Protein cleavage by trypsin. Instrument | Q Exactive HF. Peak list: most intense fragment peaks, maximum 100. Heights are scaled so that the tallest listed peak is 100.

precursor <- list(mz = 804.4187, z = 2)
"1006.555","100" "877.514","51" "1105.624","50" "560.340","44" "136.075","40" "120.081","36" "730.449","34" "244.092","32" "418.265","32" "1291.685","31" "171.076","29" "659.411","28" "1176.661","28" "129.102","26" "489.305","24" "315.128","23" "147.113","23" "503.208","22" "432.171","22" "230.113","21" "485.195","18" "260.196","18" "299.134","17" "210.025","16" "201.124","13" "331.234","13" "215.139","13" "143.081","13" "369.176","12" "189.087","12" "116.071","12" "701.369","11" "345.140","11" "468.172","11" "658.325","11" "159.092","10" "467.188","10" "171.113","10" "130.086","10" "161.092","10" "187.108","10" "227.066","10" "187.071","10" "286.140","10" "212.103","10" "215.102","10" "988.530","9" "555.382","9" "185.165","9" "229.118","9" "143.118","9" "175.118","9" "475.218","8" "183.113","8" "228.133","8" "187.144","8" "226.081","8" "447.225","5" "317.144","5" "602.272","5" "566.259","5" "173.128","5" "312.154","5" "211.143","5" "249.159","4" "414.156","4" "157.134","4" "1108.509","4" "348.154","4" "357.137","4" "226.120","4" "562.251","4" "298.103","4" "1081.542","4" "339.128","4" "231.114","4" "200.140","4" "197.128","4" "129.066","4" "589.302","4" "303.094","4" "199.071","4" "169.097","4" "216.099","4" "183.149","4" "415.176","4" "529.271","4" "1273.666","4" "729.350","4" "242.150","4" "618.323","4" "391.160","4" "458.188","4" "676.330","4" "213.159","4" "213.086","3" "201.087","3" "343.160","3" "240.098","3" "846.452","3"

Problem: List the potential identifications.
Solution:
#1 STQDAVEFAVAASALK, 0.99

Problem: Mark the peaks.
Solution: Imm-F at 120.081, y1-H2O at 129.102, y1-NH3 at 130.086, internal-AA at 143.081, internal-AV-CO at 143.118, y1 at 147.113, a2 at 161.092, b2-H2O at 171.076, internal-AV at 171.113, internal-DA at 187.071, b2 at 189.087, internal-VE-CO at 201.124, internal-TQ-H2O at 212.103, internal-QD-CO at 216.099, internal-VE at 229.118, internal-TQ at 230.113, internal-AVA at 242.150, internal-QD at 244.092, y2 at 260.196, internal-DAV at 286.140, b3-H2O at 299.134, internal-QDA at 315.128, b3 at 317.144, y3 at 331.234, internal-TQD at 345.140, internal-EFA at 348.154, b4-H2O at 414.156, y4 at 418.265, b4 at 432.171, internal-AVEF at 447.225, a5 at 475.218, b5-H2O at 485.195, y5 at 489.305, b5 at 503.208, y6 at 560.340, b6 at 602.272, y7 at 659.411, y14-H2O²⁺ at 701.369, y8 at 730.449, y9 at 877.514, y10 at 1006.555, y11 at 1105.624, y12 at 1176.661, y13-H2O at 1273.666, y13 at 1291.685